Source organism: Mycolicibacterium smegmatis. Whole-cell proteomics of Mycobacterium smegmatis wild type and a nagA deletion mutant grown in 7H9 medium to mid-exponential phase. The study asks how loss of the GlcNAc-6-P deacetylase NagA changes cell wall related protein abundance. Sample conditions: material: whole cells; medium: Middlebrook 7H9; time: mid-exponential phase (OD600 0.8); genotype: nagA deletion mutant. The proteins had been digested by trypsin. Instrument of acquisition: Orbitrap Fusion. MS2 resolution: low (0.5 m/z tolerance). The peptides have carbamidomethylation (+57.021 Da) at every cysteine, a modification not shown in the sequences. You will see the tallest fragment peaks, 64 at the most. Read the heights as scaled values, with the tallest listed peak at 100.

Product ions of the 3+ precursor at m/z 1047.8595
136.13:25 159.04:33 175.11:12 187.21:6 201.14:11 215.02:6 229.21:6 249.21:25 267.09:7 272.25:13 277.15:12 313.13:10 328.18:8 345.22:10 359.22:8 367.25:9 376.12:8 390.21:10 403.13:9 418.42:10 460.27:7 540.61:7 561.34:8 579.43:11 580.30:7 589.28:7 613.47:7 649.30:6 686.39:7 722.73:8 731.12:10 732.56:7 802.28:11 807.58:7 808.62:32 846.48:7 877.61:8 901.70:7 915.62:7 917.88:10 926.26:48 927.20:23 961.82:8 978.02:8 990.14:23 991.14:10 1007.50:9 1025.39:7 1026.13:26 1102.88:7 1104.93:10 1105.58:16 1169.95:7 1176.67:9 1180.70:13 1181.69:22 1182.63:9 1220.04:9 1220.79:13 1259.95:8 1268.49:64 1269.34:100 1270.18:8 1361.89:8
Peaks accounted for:
175.11,y_1 +R
345.22,y_3 +GL
877.61,y_15++
926.26,y_16++ +P
961.82,y_17++ +A
990.14,y_18++ +G
1025.39,y_19++ +A
1104.93,y_21++ +SA
1220.04,y_23++ +TE
1268.49,y_24++ +P
277.15,b_2 +YL
1220.79,b_12
328.18,y_3-NH3
589.28,b_5-H2O
1269.34,b_24-H2O++
249.21,a_2
403.13,b_4-H2O or b_7++
136.13,imm. Y
159.04,imm. W
Putative IDs:
1. YLGSWPTESAAGAPPPRLDEATTWLEGLR - 90%
Modified residues: none; Calculated monoisotopic mass: 3140.5567 Da; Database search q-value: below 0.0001; From protein: Prephenate dehydratase (pheA, A0R643); Position in protein: 276-304; Neutral mass: 3140.557 Da